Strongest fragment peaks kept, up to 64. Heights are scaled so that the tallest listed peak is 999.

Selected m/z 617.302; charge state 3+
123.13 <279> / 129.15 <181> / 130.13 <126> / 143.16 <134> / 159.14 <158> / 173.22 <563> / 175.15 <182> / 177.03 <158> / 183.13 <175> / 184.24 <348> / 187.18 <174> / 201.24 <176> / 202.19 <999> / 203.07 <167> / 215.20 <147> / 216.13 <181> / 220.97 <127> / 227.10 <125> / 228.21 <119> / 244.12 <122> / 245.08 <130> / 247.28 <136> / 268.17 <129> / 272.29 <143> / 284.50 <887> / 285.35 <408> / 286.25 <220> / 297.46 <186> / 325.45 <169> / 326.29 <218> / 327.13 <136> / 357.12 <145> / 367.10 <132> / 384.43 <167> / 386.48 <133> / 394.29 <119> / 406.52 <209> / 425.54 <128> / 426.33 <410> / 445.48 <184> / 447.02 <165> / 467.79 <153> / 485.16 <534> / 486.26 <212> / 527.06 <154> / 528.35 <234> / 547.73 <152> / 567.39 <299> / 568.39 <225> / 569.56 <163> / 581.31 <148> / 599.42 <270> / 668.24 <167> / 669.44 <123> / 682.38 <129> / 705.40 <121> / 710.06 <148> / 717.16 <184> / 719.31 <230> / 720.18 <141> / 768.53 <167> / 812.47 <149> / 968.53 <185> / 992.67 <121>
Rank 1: not identified

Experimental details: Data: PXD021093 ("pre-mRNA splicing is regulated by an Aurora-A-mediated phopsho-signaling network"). Sample from Homo sapiens. Conditions of this sample: strain: U2OS; material: whole cell extract; treatment: paclitaxel (mitotic arrest); dose: 1 µg/ml; time: 18 h; extract: anti-GFP affinity purification, on-bead digest. The protein sample was treated with trypsin for digestion. Measured on Orbitrap Fusion. MS2 resolution: low (0.5 m/z tolerance).